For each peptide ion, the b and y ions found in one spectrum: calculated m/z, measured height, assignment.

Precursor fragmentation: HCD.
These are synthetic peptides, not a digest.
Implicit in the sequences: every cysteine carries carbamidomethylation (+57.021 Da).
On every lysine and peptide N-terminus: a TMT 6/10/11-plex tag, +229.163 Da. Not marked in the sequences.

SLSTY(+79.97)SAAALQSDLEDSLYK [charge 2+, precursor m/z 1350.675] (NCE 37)
317.202, 58 [b1];
376.276, 99 [y1];
430.286, 58 [b2];
517.318, 45 [b3];
539.339, 66 [y2];
618.366, 29 [b4];
652.423, 21 [y3];
739.455, 100 [y4];
854.482, 24 [y5];
861.396, 15 [b5];
948.428, 14 [b6];
983.525, 18 [y6];
1019.465, 35 [b7];
1090.502, 45 [b8];
1096.609, 31 [y7];
1161.539, 36 [b9];
1211.636, 7 [y8];
1274.623, 17 [b10];
1298.668, 16 [y9];
1426.726, 12 [y10];
1610.848, 7 [y12]

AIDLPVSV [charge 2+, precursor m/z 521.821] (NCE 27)
118.086, 7 [y1];
205.118, 68 [y2];
301.207, 1 [b1];
401.239, 9 [y4];
414.291, 2 [b2];
529.318, 19 [b3];
642.402, 100 [b4];
739.455, 6 [b5];
838.524, 56 [b6];
925.556, 3 [b7]

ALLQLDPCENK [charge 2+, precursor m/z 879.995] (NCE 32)
301.207, 22 [b1];
376.276, 9 [y1];
414.291, 29 [b2];
490.319, 11 [y2];
527.375, 23 [b3];
619.361, 5 [y3];
655.434, 27 [b4];
768.518, 10 [b5];
779.392, 3 [y4];
876.445, 100 [y5];
883.545, 64 [b6];
991.472, 14 [y6];
1104.556, 10 [y7];
1140.628, 1 [b8];
1232.614, 8 [y8];
1269.671, 2 [b9];
1345.698, 7 [y9];
1383.714, 2 [b10];
1458.782, 4 [y10]

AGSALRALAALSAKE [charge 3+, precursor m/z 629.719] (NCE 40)
148.060, 3 [y1];
253.163, 17 [y2(2+)];
301.207, 23 [b1];
358.229, 9 [b2];
393.245, 45 [b6(2+)];
428.764, 9 [b7(2+)];
445.261, 17 [b3];
485.306, 11 [b8(2+)];
505.318, 35 [y2];
516.298, 65 [b4];
520.824, 20 [b9(2+)];
556.343, 29 [b10(2+)];
576.355, 35 [y3];
612.885, 22 [b11(2+)];
629.382, 100 [b5];
656.401, 25 [b12(2+)];
663.387, 91 [y4];
686.430, 3 [y11(2+)];
691.919, 12 [b13(2+)];
721.948, 3 [y12(2+)];
765.464, 6 [y13(2+)];
776.472, 39 [y5];
785.483, 5 [b6];
793.975, 27 [y14(2+)];
847.509, 35 [y6];
918.546, 31 [y7];
969.604, 3 [b8];
1031.630, 11 [y8];
1040.641, 4 [b9];
1102.667, 12 [y9];
1111.678, 6 [b10];
1224.763, 5 [b11];
1311.795, 3 [b12];
1382.832, 4 [b13]

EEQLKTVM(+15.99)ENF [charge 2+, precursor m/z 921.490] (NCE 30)
166.086, 3 [y1];
280.129, 7 [y2];
359.213, 21 [b1];
409.172, 4 [y3];
488.255, 25 [b2];
543.832, 38 [b5(2+)];
594.355, 36 [b6(2+)];
616.314, 21 [b3];
643.890, 100 [b7(2+)];
717.407, 34 [b8(2+)];
729.398, 18 [b4];
781.929, 35 [b9(2+)];
838.950, 46 [b10(2+)];
1086.656, 13 [b5];
1113.581, 7 [y7];
1187.704, 9 [b6];
1286.772, 13 [b7];
1354.724, 5 [y9]

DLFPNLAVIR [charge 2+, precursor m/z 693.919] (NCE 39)
175.119, 76 [y1];
288.203, 10 [y2];
345.197, 100 [b1];
387.271, 5 [y3];
458.281, 59 [b2];
571.393, 5 [y5];
605.350, 80 [b3];
782.488, 54 [y7];
816.445, 46 [b5];
929.557, 32 [y8];
1000.567, 24 [b7];
1042.641, 39 [y9];
1099.635, 10 [b8];
1212.719, 5 [b9]